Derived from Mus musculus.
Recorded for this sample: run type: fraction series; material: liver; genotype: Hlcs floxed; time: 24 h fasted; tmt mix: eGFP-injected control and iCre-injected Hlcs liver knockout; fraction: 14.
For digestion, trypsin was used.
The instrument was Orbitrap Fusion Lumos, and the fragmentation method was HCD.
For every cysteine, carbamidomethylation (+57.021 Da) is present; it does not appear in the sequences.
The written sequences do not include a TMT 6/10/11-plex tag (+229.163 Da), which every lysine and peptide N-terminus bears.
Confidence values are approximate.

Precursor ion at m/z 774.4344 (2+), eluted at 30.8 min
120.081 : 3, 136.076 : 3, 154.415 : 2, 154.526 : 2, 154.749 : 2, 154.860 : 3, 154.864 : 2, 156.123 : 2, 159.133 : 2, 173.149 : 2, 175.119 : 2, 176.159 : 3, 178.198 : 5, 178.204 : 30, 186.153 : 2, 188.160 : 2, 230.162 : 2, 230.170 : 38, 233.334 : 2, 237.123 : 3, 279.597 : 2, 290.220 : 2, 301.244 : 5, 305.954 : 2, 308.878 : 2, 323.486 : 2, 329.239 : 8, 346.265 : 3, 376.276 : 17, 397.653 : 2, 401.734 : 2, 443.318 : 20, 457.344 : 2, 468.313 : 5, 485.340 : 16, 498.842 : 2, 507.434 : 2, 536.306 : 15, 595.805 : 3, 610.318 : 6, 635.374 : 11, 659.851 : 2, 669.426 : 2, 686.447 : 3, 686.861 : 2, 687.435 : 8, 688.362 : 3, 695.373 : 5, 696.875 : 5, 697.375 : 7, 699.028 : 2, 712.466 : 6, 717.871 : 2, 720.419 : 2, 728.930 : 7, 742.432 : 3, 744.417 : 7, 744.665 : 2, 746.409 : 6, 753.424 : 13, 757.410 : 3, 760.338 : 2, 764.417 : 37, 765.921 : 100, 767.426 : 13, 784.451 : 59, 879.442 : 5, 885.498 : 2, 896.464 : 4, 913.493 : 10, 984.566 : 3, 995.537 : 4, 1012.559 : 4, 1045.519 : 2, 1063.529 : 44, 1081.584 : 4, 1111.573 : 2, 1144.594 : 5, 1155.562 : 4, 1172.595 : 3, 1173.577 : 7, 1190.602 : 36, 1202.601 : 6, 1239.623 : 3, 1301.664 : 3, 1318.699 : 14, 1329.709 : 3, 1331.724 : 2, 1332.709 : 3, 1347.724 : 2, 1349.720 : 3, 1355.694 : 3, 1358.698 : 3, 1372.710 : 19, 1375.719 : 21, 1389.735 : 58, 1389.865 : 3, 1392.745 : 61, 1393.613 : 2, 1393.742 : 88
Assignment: VRPSDEVCK
Confidence: firm
Modified residues: only the fixed ones; Molecular formula: C60[13C]8H116N16[15N]2O20S; Monoisotopic mass: 1546.8543 Da; Mass error: -0.0 ppm; Explained intensity: 45%; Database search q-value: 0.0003; From protein: Cystathionine beta-synthase (Cbs, Q91WT9); Taxon: Mus musculus; Precursor neutral mass: 1546.854 Da; Order not shown by the fragments: P3-S4
Fragment assignments: {"cleaved tag": 230.170, "a1+": 301.244, "b1+": 329.239, "y1+": 376.276, "a2+": 457.344, "b2-NH3+": 468.313, "b2+": 485.340, "y2+": 536.306, "y8++": 610.318, "y3+": 635.374, "b4+": 669.426, "y4-H2O+": 746.409, "y4+": 764.417, "prec-NH3++": 765.921, "b5-NH3+": 767.426, "b5+": 784.451, "y5+": 879.442, "a6+": 885.498, "b6-NH3+": 896.464, "b6+": 913.493, "a7+": 984.566, "b7-NH3+": 995.537, "b7+": 1012.559, "y7-H2O+": 1045.519, "y7+": 1063.529, "a8+": 1144.594, "b8-NH3+": 1155.562, "b8+": 1172.595, "y8-NH3+": 1202.601}